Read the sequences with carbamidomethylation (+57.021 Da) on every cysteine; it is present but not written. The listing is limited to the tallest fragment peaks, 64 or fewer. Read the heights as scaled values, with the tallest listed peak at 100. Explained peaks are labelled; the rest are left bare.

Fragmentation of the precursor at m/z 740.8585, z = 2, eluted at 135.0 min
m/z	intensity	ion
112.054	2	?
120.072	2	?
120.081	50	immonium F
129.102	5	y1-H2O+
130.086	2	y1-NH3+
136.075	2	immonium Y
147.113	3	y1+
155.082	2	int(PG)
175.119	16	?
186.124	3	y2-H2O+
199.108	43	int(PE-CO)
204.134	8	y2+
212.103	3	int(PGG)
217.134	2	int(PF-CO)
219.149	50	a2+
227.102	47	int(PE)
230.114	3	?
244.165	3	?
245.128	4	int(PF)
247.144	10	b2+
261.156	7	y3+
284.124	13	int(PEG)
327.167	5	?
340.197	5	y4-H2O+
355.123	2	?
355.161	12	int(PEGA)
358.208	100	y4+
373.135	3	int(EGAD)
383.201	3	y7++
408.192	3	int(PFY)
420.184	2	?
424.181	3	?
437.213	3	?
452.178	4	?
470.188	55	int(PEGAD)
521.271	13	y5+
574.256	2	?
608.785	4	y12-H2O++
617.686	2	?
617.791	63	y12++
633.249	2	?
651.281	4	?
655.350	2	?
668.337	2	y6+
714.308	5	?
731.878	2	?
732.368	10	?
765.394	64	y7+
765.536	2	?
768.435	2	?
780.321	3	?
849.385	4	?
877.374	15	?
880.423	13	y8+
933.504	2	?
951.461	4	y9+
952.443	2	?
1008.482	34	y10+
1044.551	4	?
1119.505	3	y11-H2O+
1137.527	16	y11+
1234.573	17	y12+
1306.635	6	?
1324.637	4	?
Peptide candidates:
#1 FVPEGADPFYPGGK: confident, 99%
Calculated mass: 1479.7034 Da | Precursor mass error: -0.7 ppm | Source protein: Chlorophyll a-b binding protein, chloroplastic (LOC112282490, A0A2K1KKR9) | Position in protein: 242-255 | Measured neutral mass: 1479.702 Da

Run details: The specimen is from Physcomitrium patens. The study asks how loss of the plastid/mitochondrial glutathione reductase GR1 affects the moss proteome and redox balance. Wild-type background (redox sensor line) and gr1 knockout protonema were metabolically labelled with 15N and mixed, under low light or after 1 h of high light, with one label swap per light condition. Enzymatic digestion was performed using trypsin. Measured on Q Exactive (HCD).